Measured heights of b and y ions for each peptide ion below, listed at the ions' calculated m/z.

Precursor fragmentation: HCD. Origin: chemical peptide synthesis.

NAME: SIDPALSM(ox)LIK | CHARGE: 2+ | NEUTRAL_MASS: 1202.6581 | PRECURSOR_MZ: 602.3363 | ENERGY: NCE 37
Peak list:
147.113 | 60 [y1]
201.123 | 100 [b2]
260.197 | 28 [y2]
316.150 | 24 [b3]
373.281 | 12 [y3]
444.765 | 36 [y8 2+]
484.240 | 12 [b5]
520.316 | 12 [y4]
607.348 | 48 [y5]
720.432 | 44 [y6]
791.470 | 32 [y7]
888.522 | 60 [y8]
1003.549 | 20 [y9]
//

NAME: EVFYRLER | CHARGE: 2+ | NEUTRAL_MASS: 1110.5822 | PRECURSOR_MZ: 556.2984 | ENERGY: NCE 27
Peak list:
175.119 | 98 [y1]
229.118 | 25 [b2]
287.177 | 2 [y4 2+]
304.162 | 7 [y2]
368.709 | 5 [y5 2+]
376.187 | 5 [b3]
417.246 | 15 [y3]
442.243 | 16 [y6 2+]
491.777 | 100 [y7 2+]
573.347 | 2 [y4]
695.351 | 7 [b5]
736.410 | 4 [y5]
808.435 | 5 [b6]
883.478 | 4 [y6]
937.478 | 58 [b7]
//

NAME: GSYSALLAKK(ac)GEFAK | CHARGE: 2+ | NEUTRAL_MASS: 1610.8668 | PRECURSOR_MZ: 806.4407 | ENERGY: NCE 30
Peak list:
145.061 | 1 [b2]
147.113 | 18 [y1]
218.150 | 17 [y2]
308.124 | 6 [b3]
365.218 | 21 [y3]
395.156 | 8 [b4]
466.193 | 17 [b5]
494.261 | 5 [y4]
517.306 | 6 [y9 2+]
551.282 | 36 [y5]
573.848 | 20 [y10 2+]
579.277 | 18 [b6]
609.366 | 15 [y11 2+]
624.335 | 4 [b12 2+]
652.882 | 30 [y12 2+]
692.361 | 11 [b7]
697.869 | 1 [b13 2+]
721.388 | 38 [y6]
734.414 | 24 [y13 2+]
763.398 | 8 [b8]
777.930 | 6 [y14 2+]
849.483 | 48 [y7]
920.520 | 100 [y8]
1033.604 | 78 [y9]
1061.599 | 11 [b10]
1118.620 | 3 [b11]
1146.688 | 42 [y10]
1217.725 | 24 [y11]
1247.663 | 11 [b12]
1304.757 | 16 [y12]
1394.731 | 5 [b13]
1465.769 | 6 [b14]
1467.821 | 1 [y13]
//

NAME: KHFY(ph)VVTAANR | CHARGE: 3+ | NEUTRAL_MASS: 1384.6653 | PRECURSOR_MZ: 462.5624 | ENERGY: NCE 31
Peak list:
175.119 | 11 [y1]
266.161 | 4 [b2]
266.646 | 1 [y5 2+]
289.162 | 6 [y2]
328.633 | 14 [b4 2+]
360.199 | 32 [y3]
378.167 | 5 [b5 2+]
413.230 | 8 [b3]
431.236 | 52 [y4]
478.225 | 2 [b7 2+]
532.284 | 100 [y5]
631.352 | 19 [y6]
656.259 | 37 [b4]
755.328 | 62 [b5]
854.396 | 8 [b6]
//

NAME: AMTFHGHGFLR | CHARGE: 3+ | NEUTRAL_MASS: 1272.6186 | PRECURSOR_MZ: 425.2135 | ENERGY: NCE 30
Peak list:
175.119 | 18 [y1]
203.085 | 12 [b2]
288.203 | 5 [y2]
315.180 | 5 [y5 2+]
343.690 | 9 [y6 2+]
412.220 | 100 [y7 2+]
435.271 | 6 [y3]
485.754 | 24 [y8 2+]
492.293 | 31 [y4]
536.278 | 44 [y9 2+]
601.798 | 15 [y10 2+]
629.352 | 31 [y5]
686.373 | 83 [y6]
823.432 | 25 [y7]
970.501 | 1 [y8]
//

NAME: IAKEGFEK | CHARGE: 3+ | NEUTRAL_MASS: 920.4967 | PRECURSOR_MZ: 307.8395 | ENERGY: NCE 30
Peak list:
147.113 | 43 [y1]
276.155 | 26 [y2]
369.195 | 27 [y6 2+]
404.714 | 12 [y7 2+]
423.224 | 13 [y3]
480.245 | 40 [y4]
609.288 | 100 [y5]
737.383 | 15 [y6]
//

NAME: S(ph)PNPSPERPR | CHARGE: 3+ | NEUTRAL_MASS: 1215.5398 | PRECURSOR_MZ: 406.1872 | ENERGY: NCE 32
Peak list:
175.119 | 4 [y1]
214.640 | 3 [y3 2+]
265.058 | 2 [b2]
272.172 | 4 [y2]
327.688 | 17 [y5 2+]
371.204 | 9 [y6 2+]
419.730 | 100 [y7 2+]
428.273 | 2 [y3]
476.752 | 24 [y8 2+]
525.278 | 9 [y9 2+]
654.368 | 10 [y5]
741.400 | 4 [y6]
838.453 | 2 [y7]
//

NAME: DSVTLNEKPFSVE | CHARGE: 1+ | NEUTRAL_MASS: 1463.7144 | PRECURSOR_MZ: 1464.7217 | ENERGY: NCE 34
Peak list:
148.060 | 3 [y1]
203.066 | 11 [b2]
247.129 | 3 [y2]
302.135 | 26 [b3]
334.161 | 6 [y3]
403.182 | 100 [b4]
481.229 | 8 [y4]
516.266 | 29 [b5]
578.282 | 88 [y5]
630.309 | 22 [b6]
706.377 | 88 [y6]
759.352 | 75 [b7]
835.420 | 19 [y7]
887.447 | 12 [b8]
949.463 | 24 [y8]
984.500 | 17 [b9]
1062.547 | 7 [y9]
1131.568 | 7 [b10]
1163.594 | 7 [y10]
1218.600 | 3 [b11]
1262.663 | 3 [y11]
1317.668 | 8 [b12]
1349.695 | 3 [y12]
//

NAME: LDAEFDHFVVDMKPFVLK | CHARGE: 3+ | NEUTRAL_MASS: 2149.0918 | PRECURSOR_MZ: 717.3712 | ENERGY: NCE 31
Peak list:
147.113 | 29 [y1]
229.118 | 88 [b2]
260.197 | 26 [y2]
300.155 | 26 [b3]
302.197 | 3 [y5 2+]
359.265 | 12 [y3]
366.244 | 4 [y6 2+]
414.680 | 2 [b7 2+]
429.198 | 6 [b4]
431.765 | 20 [y7 2+]
488.214 | 3 [b8 2+]
489.278 | 6 [y8 2+]
506.334 | 4 [y4]
538.812 | 5 [y9 2+]
588.346 | 1 [y10 2+]
603.386 | 100 [y5]
644.796 | 2 [b11 2+]
661.881 | 4 [y11 2+]
691.293 | 2 [b6]
730.410 | 22 [y12 2+]
731.481 | 12 [y6]
787.924 | 10 [y13 2+]
822.890 | 1 [b14 2+]
828.352 | 10 [b7]
861.458 | 23 [y14 2+]
862.522 | 24 [y7]
896.424 | 1 [b15 2+]
925.979 | 15 [y15 2+]
945.958 | 3 [b16 2+]
961.498 | 43 [y16 2+]
975.421 | 13 [b8]
977.549 | 26 [y8]
1002.500 | 2 [b17 2+]
1019.011 | 43 [y17 2+]
1074.489 | 13 [b9]
1076.617 | 27 [y9]
1173.557 | 6 [b10]
1288.584 | 14 [b11]
1322.754 | 10 [y11]
1419.625 | 5 [b12]
1459.813 | 2 [y12]
1574.840 | 1 [y13]
//